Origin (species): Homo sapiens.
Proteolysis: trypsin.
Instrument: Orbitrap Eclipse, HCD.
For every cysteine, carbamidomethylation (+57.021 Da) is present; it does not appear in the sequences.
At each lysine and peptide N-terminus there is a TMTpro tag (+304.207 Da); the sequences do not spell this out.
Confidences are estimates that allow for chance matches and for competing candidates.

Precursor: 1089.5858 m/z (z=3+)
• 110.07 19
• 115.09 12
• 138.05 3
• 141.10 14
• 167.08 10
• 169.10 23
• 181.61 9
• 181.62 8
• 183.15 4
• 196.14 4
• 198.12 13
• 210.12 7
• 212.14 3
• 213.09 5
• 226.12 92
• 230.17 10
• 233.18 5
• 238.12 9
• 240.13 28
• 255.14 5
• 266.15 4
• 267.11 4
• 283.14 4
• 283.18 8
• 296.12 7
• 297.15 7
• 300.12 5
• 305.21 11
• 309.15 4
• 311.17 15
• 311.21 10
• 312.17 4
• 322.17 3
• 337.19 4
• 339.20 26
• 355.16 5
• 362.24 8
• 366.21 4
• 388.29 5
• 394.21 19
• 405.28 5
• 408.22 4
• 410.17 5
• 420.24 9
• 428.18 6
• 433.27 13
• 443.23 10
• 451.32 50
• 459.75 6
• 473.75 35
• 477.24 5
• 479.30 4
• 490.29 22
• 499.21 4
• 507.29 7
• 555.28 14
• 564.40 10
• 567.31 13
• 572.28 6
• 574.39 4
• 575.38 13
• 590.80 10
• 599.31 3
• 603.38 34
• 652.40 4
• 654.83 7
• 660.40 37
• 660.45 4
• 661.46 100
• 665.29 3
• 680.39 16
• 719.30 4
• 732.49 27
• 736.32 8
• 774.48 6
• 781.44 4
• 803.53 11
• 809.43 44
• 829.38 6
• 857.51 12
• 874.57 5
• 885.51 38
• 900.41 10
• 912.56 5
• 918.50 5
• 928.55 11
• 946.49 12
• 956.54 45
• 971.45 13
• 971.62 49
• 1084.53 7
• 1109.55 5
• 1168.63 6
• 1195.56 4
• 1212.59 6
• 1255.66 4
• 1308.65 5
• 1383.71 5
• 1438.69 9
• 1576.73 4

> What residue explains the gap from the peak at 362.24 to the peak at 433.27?
The peaks are 71.03 apart, matching alanine (A) with residue mass 71.04.

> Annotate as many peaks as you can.
451.32 (y1 +K) | 564.40 (y2 +L) | 661.46 (y3 +P) | 732.49 (y4 +A) | 803.53 (y5 +A) | 874.57 (y6 +A) | 971.62 (y7 +P) | 362.24 (b1 +G) | 433.27 (b2 +A) | 490.29 (b3 +G) | 603.38 (b4 +L) | 660.40 (b5 +G) | 885.51 (b7 +PQ) | 956.54 (b8 +A) | 1168.63 (b10 +PD) | 1255.66 (b11 +S) | 1383.71 (b12 +Q) | 405.28 (a2) | 575.38 (a4) | 857.51 (a7) | 928.55 (a8) | 240.13 (int APA) | 266.15 (int PAP) | 283.14 (int GPQ) | 297.15 (int PQA) | 300.12 (int PDS) | 311.17 (int PAAA) | 337.19 (int PAPA) | 339.20 (int PQI) | 394.21 (int PQAP) | 408.22 (int PAAAP) | 428.18 (int PDSQ) | 499.21 (int PDSQA) | 507.29 (int PAPQI) | 305.21 (intact tag)

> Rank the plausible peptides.
* GAGLGPQAPDSQAS[+79.9663]PAPAPQIPAAAPLK	99%

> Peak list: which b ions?
b1, b2, b3, b4, b5, b7, b8, b10, b11 and b12.